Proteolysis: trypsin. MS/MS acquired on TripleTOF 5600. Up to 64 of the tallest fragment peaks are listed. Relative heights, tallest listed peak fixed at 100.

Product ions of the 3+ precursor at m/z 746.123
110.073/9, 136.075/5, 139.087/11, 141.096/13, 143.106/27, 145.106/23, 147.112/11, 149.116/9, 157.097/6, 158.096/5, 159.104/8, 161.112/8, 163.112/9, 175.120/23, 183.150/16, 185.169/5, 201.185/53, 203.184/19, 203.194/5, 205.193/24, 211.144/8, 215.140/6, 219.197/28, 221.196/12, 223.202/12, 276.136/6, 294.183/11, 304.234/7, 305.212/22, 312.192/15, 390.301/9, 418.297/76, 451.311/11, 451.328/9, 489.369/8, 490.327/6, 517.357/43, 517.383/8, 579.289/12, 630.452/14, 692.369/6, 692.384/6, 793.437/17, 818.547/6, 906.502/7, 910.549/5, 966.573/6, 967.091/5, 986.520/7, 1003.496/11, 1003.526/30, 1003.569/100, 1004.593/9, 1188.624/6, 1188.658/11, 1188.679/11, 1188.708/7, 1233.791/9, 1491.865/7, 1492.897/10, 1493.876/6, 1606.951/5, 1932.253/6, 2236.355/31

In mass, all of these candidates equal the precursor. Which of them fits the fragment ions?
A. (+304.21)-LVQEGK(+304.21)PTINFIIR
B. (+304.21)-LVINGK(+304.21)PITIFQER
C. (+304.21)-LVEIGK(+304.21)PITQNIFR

Which one? B, (+304.21)-LVINGK(+304.21)PITIFQER. Matching the b and y ions to the spectrum gives 3 for A, 12 for B and 3 for C.

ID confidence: 99%
Fragment ions: y1 at 175.120, int. PIT-H2O at 294.183, cleaved tag at 305.212, int. PIT at 312.192, a1 at 390.301, b1 at 418.297, a2 at 489.369, b2 at 517.357, y4 at 579.289, b3 at 630.452, y5 at 692.369, y7 at 906.502, b12(2+) at 967.091, y8-NH3 at 986.520, y8 at 1003.569, b6 at 1233.791, y10 at 1492.897, y11 at 1606.951, parent at 2236.355